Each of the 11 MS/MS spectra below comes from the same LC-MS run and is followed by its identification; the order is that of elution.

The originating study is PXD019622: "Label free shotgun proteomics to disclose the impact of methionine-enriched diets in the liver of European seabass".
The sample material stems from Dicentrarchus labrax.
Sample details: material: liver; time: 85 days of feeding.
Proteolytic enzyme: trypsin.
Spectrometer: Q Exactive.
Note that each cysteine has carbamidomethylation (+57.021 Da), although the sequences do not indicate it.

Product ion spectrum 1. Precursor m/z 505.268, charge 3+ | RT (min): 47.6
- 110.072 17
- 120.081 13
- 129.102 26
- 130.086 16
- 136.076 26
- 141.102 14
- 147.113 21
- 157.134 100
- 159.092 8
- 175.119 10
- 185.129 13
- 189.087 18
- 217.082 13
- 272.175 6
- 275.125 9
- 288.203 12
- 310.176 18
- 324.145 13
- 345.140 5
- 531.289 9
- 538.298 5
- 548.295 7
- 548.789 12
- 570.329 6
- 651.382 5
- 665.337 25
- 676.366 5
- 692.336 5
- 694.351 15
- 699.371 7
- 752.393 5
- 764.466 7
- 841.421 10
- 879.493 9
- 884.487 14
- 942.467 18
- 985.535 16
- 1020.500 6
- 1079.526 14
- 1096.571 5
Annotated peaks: 147.113 = y1 +K, 310.176 = y2 +Y, 570.329 = y4 +FL, 699.371 = y5 +E, 884.487 = y7 +GK, 985.535 = y8 +T, 665.337 = y11^2 +SEQ, 185.129 = b2 +AI, 129.102 = y1-H2O, 130.086 = y1-NH3, 1096.571 = y9-NH3, 548.295 = y9-H2O^2, 548.789 = y9-NH3^2, 157.134 = a2, 189.087 = internal-SE-CO, 217.082 = internal-SE, 345.140 = internal-SEQ, 120.081 = immonium F, 136.076 = immonium Y
ID: AISEQTGKEFLYK
Posterior probability: 0.99
Other candidates: none in contention
Residues whose order the peaks leave open: A1-I2, S3-Q5, G7-K8, F10-L11

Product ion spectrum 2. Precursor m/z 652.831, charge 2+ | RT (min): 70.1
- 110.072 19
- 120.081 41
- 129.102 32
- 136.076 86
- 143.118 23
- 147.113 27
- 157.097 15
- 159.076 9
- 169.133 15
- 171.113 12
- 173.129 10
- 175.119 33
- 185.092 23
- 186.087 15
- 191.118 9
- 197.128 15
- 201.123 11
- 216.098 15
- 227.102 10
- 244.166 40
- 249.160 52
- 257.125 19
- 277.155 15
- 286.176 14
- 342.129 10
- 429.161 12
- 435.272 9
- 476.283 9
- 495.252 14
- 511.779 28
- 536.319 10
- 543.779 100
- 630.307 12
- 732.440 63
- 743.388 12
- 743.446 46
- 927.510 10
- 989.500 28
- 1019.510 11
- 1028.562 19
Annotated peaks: 147.113 = y1 +K, 244.166 = y2 +P, 989.500 = y9, 495.252 = y9^2, 543.779 = y10^2 +P, 129.102 = y1-H2O, 511.779 = y10-CH4SO^2, 191.118 = a2, 120.081 = immonium F
ID: FAPPSDVLM(ox)SPK
Posterior probability: 0.90
Other candidates: none in contention
From protein: Lysosome membrane protein 2 (scarb2a, A0A8C4DEG6) | Residues whose order the peaks leave open: F1-A2, P4-S10

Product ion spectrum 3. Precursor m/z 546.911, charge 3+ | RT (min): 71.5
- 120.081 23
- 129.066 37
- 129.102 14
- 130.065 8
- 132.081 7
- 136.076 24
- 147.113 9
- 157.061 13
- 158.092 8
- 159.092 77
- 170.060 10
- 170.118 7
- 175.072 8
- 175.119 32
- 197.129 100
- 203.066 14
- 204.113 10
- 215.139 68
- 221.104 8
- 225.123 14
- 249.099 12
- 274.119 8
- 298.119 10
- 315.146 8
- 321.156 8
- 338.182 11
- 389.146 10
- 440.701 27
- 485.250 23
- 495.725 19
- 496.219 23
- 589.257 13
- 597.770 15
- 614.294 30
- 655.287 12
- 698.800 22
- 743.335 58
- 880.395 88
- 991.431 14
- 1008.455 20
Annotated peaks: 175.119 = y1 +R, 338.182 = y2 +Y, 485.250 = y3 +F, 614.294 = y4 +E, 743.335 = y5 +E, 880.395 = y6 +H, 440.701 = y6^2, 1008.455 = y7 +Q, 597.770 = y8^2 +W, 655.287 = y9^2 +D, 698.800 = y10^2 +S, 158.092 = y1-NH3, 321.156 = y2-NH3, 991.431 = y7-NH3, 495.725 = y7-H2O^2, 496.219 = y7-NH3^2, 589.257 = y8-NH3^2, 225.123 = b2-H2O, 215.139 = a2, 175.072 = internal-SD-CO, 203.066 = internal-SD, 315.146 = internal-WQ, 389.146 = internal-SDW, 120.081 = immonium F, 136.076 = immonium Y, 159.092 = immonium W
ID: EISDWQHEEFYR
Posterior probability: 0.99
Other candidates: none in contention
From protein: Heat shock protein 75 kDa, mitochondrial (trap1, A0A8P4GB56) | Residues whose order the peaks leave open: E1-I2

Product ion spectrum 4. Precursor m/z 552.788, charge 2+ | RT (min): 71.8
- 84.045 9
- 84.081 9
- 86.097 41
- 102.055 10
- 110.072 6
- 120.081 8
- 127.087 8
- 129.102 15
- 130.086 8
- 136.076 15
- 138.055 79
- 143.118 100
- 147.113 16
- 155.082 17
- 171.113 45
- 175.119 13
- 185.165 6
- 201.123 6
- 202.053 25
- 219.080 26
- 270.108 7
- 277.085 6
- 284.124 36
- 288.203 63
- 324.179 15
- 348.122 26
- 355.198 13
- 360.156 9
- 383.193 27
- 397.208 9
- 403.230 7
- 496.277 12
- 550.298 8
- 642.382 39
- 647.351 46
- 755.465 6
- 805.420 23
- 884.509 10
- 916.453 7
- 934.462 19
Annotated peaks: 175.119 = y1 +R, 288.203 = y2 +L, 403.230 = y3 +D, 550.298 = y4 +F, 647.351 = y5 +P, 324.179 = y5^2, 805.420 = y7 +GT, 934.462 = y8 +E, 171.113 = b2 +AV, 916.453 = y8-H2O, 143.118 = a2, 360.156 = internal-PFD, 84.045 = immonium E-H2O, 86.097 = immonium L/I, 102.055 = immonium E, 120.081 = immonium F
ID: AVEGTPFDLR
Posterior probability: 0.99
Other candidates: none in contention
From protein: Aldose 1-epimerase (galm, A0A8P4G2Z2) | Residues whose order the peaks leave open: A1-V2, G4-T5

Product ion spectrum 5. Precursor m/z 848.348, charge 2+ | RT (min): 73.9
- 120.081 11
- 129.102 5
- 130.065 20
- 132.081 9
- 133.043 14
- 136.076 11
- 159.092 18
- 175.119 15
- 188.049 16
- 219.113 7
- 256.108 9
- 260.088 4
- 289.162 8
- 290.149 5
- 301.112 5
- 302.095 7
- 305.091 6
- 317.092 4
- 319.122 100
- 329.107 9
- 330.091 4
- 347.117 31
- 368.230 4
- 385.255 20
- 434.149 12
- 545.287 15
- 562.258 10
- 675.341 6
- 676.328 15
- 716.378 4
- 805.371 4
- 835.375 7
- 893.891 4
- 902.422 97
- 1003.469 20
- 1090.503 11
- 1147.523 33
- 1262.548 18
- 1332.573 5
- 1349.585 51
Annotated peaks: 175.119 = y1 +R, 385.255 = y3 +PI, 545.287 = y4 +C, 676.328 = y5 +M, 805.371 = y6 +E, 902.422 = y7 +P, 1003.469 = y8 +T, 1090.503 = y9 +S, 1147.523 = y10 +G, 1262.548 = y11 +D, 1349.585 = y12 +S, 347.117 = b2 +CW, 434.149 = b3 +S, 368.230 = y3-NH3, 329.107 = b2-H2O, 133.043 = a1, 319.122 = a2, 260.088 = internal-SDG, 159.092 = immonium W
ID: CWSDGSTPEMCPIR
Posterior probability: 0.99
Other candidates: none in contention
From protein: Fibrillin-1 (fbn1, A0A8P4KN02) | Residues whose order the peaks leave open: C1-W2, P12-I13

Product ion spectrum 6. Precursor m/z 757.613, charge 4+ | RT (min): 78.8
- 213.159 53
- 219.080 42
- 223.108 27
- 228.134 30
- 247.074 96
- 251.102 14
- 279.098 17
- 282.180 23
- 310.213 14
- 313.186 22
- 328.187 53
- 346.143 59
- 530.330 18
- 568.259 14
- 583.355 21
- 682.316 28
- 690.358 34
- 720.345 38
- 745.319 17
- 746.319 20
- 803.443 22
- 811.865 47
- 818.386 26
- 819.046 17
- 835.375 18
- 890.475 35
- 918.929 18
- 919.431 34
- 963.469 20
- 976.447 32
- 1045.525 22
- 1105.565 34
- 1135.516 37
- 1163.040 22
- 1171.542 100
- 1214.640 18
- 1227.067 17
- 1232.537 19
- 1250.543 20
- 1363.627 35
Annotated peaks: 530.330 = y4, 690.358 = y5 +C, 803.443 = y6 +L, 890.475 = y7 +S, 1105.565 = y9 +SQ, 1171.542 = y20^2, 213.159 = b2 +LV, 328.187 = b3 +D, 1227.067 = y21-NH3^2, 346.143 = internal-VDM
ID: LVDMVQPSQDEDRHSNASQSLCEIIR
Posterior probability: 0.90
Other candidates: none in contention
From protein: Protein phosphatase 6, regulatory subunit 3 (ppp6r3, A0A8C4EPS0) | Residues whose order the peaks leave open: L1-V2, M4-Q6, P7-A17, S18-Q19, E23-R26

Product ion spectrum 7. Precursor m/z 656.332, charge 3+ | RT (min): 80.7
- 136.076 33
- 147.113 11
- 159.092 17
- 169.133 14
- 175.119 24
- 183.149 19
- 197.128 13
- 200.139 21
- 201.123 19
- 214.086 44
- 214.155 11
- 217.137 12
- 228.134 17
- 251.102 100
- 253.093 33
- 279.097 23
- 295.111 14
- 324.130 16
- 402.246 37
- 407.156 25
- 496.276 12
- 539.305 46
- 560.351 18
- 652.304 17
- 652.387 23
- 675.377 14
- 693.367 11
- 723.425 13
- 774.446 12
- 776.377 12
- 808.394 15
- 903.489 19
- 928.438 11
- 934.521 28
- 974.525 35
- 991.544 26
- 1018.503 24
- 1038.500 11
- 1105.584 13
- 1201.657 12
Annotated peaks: 175.119 = y1 +R, 402.246 = y4 +GGL, 539.305 = y5 +H, 652.387 = y6 +L, 723.425 = y7 +A, 934.521 = y9 +PN, 991.544 = y10 +G, 496.276 = y10^2, 1105.584 = y11 +N, 279.097 = b2 +DY, 407.156 = b3 +Q, 974.525 = y10-NH3, 251.102 = a2, 200.139 = internal-IN-CO, 228.134 = internal-IN, 136.076 = immonium Y
ID: DYQLDINNGPNALHGGLR
Posterior probability: 0.99
Other candidates: none in contention
From protein: Aldose 1-epimerase (galm, A0A8P4G2Z2) | Residues whose order the peaks leave open: D1-Y2, L4-N7, P10-N11, G15-L17
Another precursor seems to contribute: DHASIQINIAEVDKVTGR [z=3] - 253.093 = b2, 324.130 = b3, 560.351 = y5, 652.304 = b6, 675.377 = y6, 774.446 = y7, 903.489 = y8, 1201.657 = y11

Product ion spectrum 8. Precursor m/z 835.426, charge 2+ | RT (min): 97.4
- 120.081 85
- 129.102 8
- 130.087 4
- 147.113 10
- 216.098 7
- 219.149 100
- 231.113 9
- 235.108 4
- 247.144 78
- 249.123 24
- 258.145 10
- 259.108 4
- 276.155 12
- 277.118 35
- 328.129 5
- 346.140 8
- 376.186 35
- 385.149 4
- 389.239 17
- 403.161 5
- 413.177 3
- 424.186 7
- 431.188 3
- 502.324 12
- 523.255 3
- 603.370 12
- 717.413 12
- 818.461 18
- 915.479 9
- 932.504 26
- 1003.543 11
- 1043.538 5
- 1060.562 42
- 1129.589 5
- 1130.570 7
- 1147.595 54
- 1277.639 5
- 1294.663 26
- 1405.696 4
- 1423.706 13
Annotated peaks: 147.113 = y1 +K, 276.155 = y2 +E, 389.239 = y3 +L, 502.324 = y4 +L, 603.370 = y5 +T, 717.413 = y6 +N, 818.461 = y7 +T, 932.504 = y8 +N, 1003.543 = y9 +A, 1060.562 = y10 +G, 1147.595 = y11 +S, 1294.663 = y12 +F, 1423.706 = y13 +E, 247.144 = b2 +VF, 376.186 = b3 +E, 523.255 = b4 +F, 129.102 = y1-H2O, 130.087 = y1-NH3, 258.145 = y2-H2O, 915.479 = y8-NH3, 1043.538 = y10-NH3, 1129.589 = y11-H2O, 1130.570 = y11-NH3, 1277.639 = y12-NH3, 1405.696 = y13-H2O, 219.149 = a2, 216.098 = internal-NT, 235.108 = internal-FS, 249.123 = internal-FE-CO, 259.108 = internal-FE-H2O, 277.118 = internal-FE, 424.186 = internal-FEF, 431.188 = internal-NTNT, 120.081 = immonium F
ID: VFEFSGANTNTLLEK
Posterior probability: 0.99
Other candidates: none in contention
From protein: Thioredoxin (A0A8P4G1F1) | Residues whose order the peaks leave open: V1-F2

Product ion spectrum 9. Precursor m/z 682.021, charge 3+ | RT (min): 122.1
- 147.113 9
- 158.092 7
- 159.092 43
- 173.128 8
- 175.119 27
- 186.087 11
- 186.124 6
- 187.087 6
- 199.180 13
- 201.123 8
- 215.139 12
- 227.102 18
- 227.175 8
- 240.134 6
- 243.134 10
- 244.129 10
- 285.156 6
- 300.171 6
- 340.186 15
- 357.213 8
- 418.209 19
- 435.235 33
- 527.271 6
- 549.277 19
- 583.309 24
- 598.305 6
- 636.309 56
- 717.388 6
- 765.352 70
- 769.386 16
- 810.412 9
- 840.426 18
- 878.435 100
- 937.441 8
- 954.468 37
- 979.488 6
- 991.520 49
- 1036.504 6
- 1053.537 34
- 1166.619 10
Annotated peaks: 175.119 = y1 +R, 435.235 = y3 +PY, 549.277 = y4 +N, 636.309 = y5 +S, 765.352 = y6 +E, 878.435 = y7 +L, 991.520 = y8 +L, 244.129 = b2 +KD, 583.309 = b5 +PEL, 769.386 = b6 +W, 840.426 = b7 +A, 954.468 = b8 +N, 1053.537 = b9 +V, 527.271 = b9^2, 1166.619 = b10 +L, 158.092 = y1-NH3, 418.209 = y3-NH3, 227.102 = b2-NH3, 937.441 = b8-NH3, 1036.504 = b9-NH3, 186.087 = internal-AN, 199.180 = internal-LL-CO, 215.139 = internal-EL-CO, 227.175 = internal-LL, 243.134 = internal-EL, 285.156 = internal-ANV, 300.171 = internal-LW, 340.186 = internal-PEL, 159.092 = immonium W
ID: KDPELWANVLLESNPYR
Posterior probability: 0.99
Other candidates: none in contention
From protein: Clathrin heavy chain (cltca, A0A8P4G7Q3) | Residues whose order the peaks leave open: K1-D2, P3-L5, P15-Y16

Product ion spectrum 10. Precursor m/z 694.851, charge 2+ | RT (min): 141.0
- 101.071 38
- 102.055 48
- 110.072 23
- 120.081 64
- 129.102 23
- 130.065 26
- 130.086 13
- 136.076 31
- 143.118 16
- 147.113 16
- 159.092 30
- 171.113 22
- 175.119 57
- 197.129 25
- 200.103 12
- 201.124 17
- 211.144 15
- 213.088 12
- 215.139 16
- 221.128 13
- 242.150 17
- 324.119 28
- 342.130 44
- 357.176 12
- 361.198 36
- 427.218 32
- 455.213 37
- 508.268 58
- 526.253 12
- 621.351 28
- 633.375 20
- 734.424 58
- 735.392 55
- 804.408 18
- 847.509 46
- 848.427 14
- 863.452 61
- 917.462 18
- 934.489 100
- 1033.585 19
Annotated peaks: 175.119 = y1 +R, 361.198 = y2 +W, 508.268 = y3 +F, 621.351 = y4 +I, 735.392 = y5 +N, 863.452 = y6 +Q, 934.489 = y7 +A, 213.088 = b2 +(pyro)-QT, 342.130 = b3 +E, 455.213 = b4 +I, 526.253 = b5 +A, 917.462 = y7-NH3, 324.119 = b3-H2O, 427.218 = a4, 200.103 = internal-AQ, 101.071 = immonium Q, 102.055 = immonium E, 120.081 = immonium F, 159.092 = immonium W
ID: (pyro)-QTEIAQNIFWR
Posterior probability: 0.99
Other candidates: none in contention
Residues whose order the peaks leave open: Q1-T2
Another precursor seems to contribute: LDQWLTTMLLR [z=2] - 357.176 = b3, 633.375 = y5, 734.424 = y6, 847.509 = y7, 1033.585 = y8

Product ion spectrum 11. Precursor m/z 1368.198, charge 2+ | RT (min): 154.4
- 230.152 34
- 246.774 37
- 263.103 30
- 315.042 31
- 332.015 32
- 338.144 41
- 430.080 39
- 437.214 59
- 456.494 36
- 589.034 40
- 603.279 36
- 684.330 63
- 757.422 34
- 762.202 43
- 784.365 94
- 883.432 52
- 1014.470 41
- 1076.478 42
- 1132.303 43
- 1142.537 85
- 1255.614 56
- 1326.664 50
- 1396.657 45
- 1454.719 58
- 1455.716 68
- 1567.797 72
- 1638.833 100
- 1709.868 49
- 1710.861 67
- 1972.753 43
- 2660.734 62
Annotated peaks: 784.365 = y7, 883.432 = y8 +V, 1014.470 = y9 +M, 1142.537 = y11 +GA, 1255.614 = y12 +L, 1326.664 = y13 +A, 1454.719 = y15 +GA, 1567.797 = y16 +L, 1638.833 = y17 +A, 1709.868 = y18 +A, 437.214 = b6-H2O, 1455.716 = y15 iso1, 1710.861 = y18 iso1
ID: TAAPGGGSVSAAVAALGAALGAMVGQMTYGK
Posterior probability: 0.90
Other candidates: none in contention
From protein: Formimidoyltransferase-cyclodeaminase (ftcd, A0A8C4H032) | Residues whose order the peaks leave open: T1-V13, G17-A18, G21-A22, G25-K31